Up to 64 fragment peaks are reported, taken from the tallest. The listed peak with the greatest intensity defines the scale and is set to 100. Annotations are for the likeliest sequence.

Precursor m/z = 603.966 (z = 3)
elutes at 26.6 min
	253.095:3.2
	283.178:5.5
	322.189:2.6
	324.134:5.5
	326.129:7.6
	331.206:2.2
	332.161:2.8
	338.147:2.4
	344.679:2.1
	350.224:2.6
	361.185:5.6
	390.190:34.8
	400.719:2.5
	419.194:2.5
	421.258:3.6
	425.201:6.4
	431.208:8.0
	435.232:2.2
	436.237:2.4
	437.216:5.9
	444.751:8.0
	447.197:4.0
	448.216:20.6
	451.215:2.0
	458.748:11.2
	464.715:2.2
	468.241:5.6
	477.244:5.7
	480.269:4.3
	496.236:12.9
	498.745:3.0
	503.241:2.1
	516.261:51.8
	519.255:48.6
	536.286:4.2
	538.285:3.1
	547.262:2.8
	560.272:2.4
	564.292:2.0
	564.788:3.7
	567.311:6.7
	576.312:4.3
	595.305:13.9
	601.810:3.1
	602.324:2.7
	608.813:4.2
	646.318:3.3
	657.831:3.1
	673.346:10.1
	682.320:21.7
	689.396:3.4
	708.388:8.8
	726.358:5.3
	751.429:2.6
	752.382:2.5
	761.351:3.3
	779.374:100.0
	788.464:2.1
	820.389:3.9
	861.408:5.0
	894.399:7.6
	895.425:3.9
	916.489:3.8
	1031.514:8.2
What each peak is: 361.185 y3+, 448.216 y4+, 519.255 y5+, 682.320 y6+, 779.374 y7+, 390.190 y7++, 894.399 y8+, 657.831 y12++, 726.358 y13++, 820.389 y15++, 547.262 y15+++, 496.236 b5+, 595.305 b6+, 708.388 b7+, 916.489 b9+, 458.748 b9++, 1031.514 b10+, 516.261 b10++, 564.788 b11++, 646.318 b12++, 468.241 a5+, 567.311 a6+, 253.095 int(HD), 322.189 int(IAH), 324.134 int(AHD), 326.129 int(GMH), 332.161 int(PYA), 419.194 int(PYAS), 421.258 int(HVIA), 425.201 int(GMHV), 437.216 int(IAHD)
Putative peptide: GLGMHVIAHDPYASADR
P(correct): 99%
Other possibilities: nothing close
Mods: none
Elemental formula: C78H120N24O24S
Calculated monoisotopic mass: 1808.8628 Da
Share of listed intensity explained: 78%
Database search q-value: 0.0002
From protein: D-3-phosphoglycerate dehydrogenase (LOC123428120, F2D807)
Location: 235-251
Order not fixed by the main ion series: G1-L2, G3-M4, A8-H9, A15-R17

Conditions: The sample comes from Hordeum vulgare. The study characterises the proteome of barley mitotic metaphase chromosomes purified by flow cytometric sorting, testing several nuclease-assisted protein extraction and peptide fractionation protocols. Enrichment of chromosomal proteins was assessed against the original root-tip homogenate and the chromosome-depleted fraction. Recorded for this sample: strain: Morex. Protease: trypsin. The instrument was maXis.